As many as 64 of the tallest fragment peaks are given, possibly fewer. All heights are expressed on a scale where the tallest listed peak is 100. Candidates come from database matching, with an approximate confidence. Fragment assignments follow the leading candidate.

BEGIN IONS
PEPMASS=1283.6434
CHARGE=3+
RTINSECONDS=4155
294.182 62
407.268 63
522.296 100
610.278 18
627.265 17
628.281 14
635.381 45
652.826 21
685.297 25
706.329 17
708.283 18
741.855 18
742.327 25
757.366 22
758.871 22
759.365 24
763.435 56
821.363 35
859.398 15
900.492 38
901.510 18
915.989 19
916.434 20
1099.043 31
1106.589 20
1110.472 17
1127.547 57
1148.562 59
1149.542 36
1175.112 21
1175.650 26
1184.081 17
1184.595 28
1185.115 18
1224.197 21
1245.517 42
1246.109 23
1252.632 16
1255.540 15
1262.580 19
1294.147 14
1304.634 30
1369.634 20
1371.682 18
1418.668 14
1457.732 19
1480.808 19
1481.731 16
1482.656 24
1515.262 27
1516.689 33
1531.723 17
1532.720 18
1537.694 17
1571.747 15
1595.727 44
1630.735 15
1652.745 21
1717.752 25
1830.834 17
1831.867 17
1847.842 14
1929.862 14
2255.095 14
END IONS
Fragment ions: 294.182 [y2+], 407.268 [y3+], 522.296 [y4+], 635.381 [y5+], 763.435 [y6+], 900.492 [y7+], 1148.562 [y9+], 1304.634 [y10+], 652.826 [y10++], 758.871 [y12++], 1630.735 [y13+], 859.398 [y14++], 1099.043 [y19++], 1127.547 [y20++], 708.283 [b6+], 821.363 [b7+], 1255.540 [b11+], 628.281 [b11++], 685.297 [b12++], 1482.656 [b13+], 1595.727 [b14+], 1652.745 [b15+], 1175.112 [y21-H2O++], 757.366 [b7-CH4SO+], 1418.668 [b13-CH4SO+]
Likeliest peptide: DPNPM[Oxidation]HIDATFNIIGPGIVLSNPDRPC[Trioxidation]HQIDLFK, probability 0.60; or DP[Oxidation]NPMHIDATFNIIGPGIVLSNPDRPC[Trioxidation]HQIDLFK, probability 0.15; or DPNP[Oxidation]MHIDATFNIIGPGIVLSNPDRPC[Trioxidation]HQIDLFK, probability 0.15
The site of the modification is ambiguous.

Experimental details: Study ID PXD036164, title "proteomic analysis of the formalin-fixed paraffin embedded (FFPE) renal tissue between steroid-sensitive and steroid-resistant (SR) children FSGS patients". Source species: Homo sapiens. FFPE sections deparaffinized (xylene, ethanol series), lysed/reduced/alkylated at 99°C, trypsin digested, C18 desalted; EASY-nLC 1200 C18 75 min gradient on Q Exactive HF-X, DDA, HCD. Experimental condition: material: kidney biopsy, formalin-fixed paraffin-embedded; clinical group: focal segmental glomerulosclerosis (children). Digestion was done with trypsin. MS/MS fragmentation: HCD.